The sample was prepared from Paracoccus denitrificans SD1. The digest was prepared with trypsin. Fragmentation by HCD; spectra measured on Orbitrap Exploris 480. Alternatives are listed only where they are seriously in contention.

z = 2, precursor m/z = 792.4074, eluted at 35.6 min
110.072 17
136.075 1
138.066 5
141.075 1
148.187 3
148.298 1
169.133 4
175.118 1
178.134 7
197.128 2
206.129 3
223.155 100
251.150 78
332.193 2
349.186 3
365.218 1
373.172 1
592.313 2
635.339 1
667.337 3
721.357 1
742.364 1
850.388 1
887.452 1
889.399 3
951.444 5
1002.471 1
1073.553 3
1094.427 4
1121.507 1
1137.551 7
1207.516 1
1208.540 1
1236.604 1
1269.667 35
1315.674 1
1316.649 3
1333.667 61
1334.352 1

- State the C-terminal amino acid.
  Lysine (K).

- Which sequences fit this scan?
  HIPVSVTEEM[+15.9949]IGQK, probability 0.99

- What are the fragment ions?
  a(2) = 223.16; b(2) = 251.15; y(12) = 1333.67; y(12)-CH4SO = 1269.67; imm(H) = 110.07; y(10) = 1137.55; y(8) = 951.44; internal-PV-CO = 169.13; y(12)²⁺ = 667.34; y(10)-CH4SO = 1073.55; y(12)-NH3 = 1316.65; internal-PV = 197.13; y(5) = 592.31; y(3) = 332.19; y(6) = 721.36; y(11) = 1236.60; y(8)-CH4SO = 887.45; y(12)-CH4SO²⁺ = 635.34

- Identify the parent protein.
  Small ribosomal subunit protein uS19 (rpsS, A1B031), residues 57 to 70.

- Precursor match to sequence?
  The error is -1.4 ppm, given a calculated m/z of 792.4085.

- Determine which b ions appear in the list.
  b2.

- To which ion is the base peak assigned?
  The peak at m/z 223.155 belongs to a(2), i.e. the first 2 residues (HI), charge 1+, minus CO.